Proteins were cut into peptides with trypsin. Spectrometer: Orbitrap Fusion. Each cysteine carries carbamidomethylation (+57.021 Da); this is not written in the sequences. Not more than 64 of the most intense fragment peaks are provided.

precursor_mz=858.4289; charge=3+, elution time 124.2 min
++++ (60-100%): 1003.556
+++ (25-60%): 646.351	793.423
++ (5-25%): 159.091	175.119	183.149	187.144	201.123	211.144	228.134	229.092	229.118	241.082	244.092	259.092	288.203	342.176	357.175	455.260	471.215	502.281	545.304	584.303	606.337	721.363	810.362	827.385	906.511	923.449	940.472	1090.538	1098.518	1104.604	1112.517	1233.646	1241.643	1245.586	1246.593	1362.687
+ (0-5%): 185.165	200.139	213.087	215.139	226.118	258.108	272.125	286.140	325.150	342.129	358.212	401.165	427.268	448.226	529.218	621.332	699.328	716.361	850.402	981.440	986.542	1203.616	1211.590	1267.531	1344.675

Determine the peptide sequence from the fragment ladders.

The precursor m/z of 858.4289 at charge 3+ translates to a neutral mass of 2572.265 Da.

y ladder (C-terminus first), start = water + proton (19.018):
y1 175.119: +156.101 = R
y2 288.203: +113.084 = L/I
y 545.304: +257.101 = tentatively A + W, or C(+57.02) + P, or E + Q, order unknown
y 646.351: +101.047 = T
y 793.423: +147.072 = F
y 906.511: +113.088 = L/I
y 1003.556: +97.045 = P
y 1104.604: +101.048 = T
y 1233.646: +129.042 = E
y 1362.687: +129.041 = E
Remainder from the last y ion to MH+: 1210.59 = an unresolved gap

b series (read from the N-terminus; start 1.007, a proton):
b2 228.134: +227.127 = tentatively A + R, or L/I + N, or Q + V, order unknown
b3 342.176: +114.042 = N
b4 455.260: +113.084 = L/I
b5 584.303: +129.043 = E
b6 699.328: +115.025 = D
b7 827.385: +128.057 = Q
b8 940.472: +113.087 = L/I
b10 1112.517: +172.045 = tentatively D + G, order unknown
b11 1211.590: +99.073 = V

Sequence with mass gaps: <227.127>NLEDQL<172.045>VEETPLFT<257.101>LR. L stands for leucine or isoleucine, which have the same mass.

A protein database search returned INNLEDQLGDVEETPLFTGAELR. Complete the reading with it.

227.127 = IN (calculated 227.127)
172.045 = GD (calculated 172.048)
257.101 = GAE (calculated 257.101)
Its calculated mass is 2572.266 Da, and the precursor gives 2572.265.

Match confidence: 0.99
Peak labels:
175.119	y1
288.203	y2
545.304	y5
646.351	y6
793.423	y7
906.511	y8
1003.556	y9
502.281	y9(2+)
1104.604	y10
1233.646	y11
1362.687	y12
228.134	b2
342.176	b3
455.260	b4
584.303	b5
699.328	b6
827.385	b7
940.472	b8
1112.517	b10
1211.590	b11
1344.675	y12-H2O
325.150	b3-NH3
810.362	b7-NH3
923.449	b8-NH3
200.139	a2
427.268	a4
183.149	int PL-CO
201.123	int VE-CO
211.144	int PL
229.092	int NN
229.118	int VE
241.082	int EE-H2O
244.092	int DQ
258.108	int GAE
259.092	int EE
272.125	int GDV
286.140	int LGD
357.175	int NLE
358.212	int PLF
401.165	int GDVE
Probable second peptide in the scan: VIDGFMAQTGDVANGDMEDGFNIR, charge 3, m/z 858.05; its peaks: y5 606.337, y6 721.363, y7 850.402, y8 981.440, y11 1267.531